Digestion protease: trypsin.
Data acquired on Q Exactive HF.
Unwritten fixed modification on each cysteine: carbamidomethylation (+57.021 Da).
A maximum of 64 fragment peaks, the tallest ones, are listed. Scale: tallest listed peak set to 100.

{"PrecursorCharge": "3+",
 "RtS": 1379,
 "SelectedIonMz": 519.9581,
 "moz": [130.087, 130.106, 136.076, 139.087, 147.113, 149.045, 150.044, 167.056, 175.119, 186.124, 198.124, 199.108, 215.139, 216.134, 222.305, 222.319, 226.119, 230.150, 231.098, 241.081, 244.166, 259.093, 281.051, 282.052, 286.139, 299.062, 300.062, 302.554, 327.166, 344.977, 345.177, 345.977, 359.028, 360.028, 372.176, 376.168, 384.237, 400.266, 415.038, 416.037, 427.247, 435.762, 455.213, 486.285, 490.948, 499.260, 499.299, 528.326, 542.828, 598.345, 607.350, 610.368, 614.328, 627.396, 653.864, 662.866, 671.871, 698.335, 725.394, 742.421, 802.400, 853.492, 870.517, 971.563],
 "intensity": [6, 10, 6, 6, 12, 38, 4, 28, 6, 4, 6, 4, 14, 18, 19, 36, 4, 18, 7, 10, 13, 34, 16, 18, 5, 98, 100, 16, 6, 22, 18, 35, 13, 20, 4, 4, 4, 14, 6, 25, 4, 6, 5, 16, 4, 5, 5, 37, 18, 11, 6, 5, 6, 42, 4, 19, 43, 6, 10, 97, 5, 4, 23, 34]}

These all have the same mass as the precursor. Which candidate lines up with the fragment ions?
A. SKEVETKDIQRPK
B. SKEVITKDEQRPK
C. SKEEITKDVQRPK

C = SKEEITKDVQRPK. Compare the matched b and y ions: 8 for A, 8 for B and 15 for C.

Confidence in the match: high, 99%
Peak assignments: 147.113 = y1, 244.166 = y2, 400.266 = y3, 528.326 = y4, 627.396 = y5, 742.421 = y6, 870.517 = y7, 435.762 = y7++, 971.563 = y8, 486.285 = y8++, 542.828 = y9++, 607.350 = y10++, 671.871 = y11++, 490.948 = y12+++, 216.134 = b2, 345.177 = b3, 130.087 = y1-NH3, 610.368 = y5-NH3, 725.394 = y6-NH3, 853.492 = y7-NH3, 427.247 = y7-NH3++, 598.345 = y10-H2O++, 662.866 = y11-H2O++, 198.124 = b2-H2O, 199.108 = b2-NH3, 327.166 = b3-H2O, 215.139 = int. IT, 230.150 = int. TK, 231.098 = int. EE-CO, 241.081 = int. EE-H2O, 259.093 = int. EE, 372.176 = int. EEI, 384.237 = int. VQR, 499.260 = int. DVQR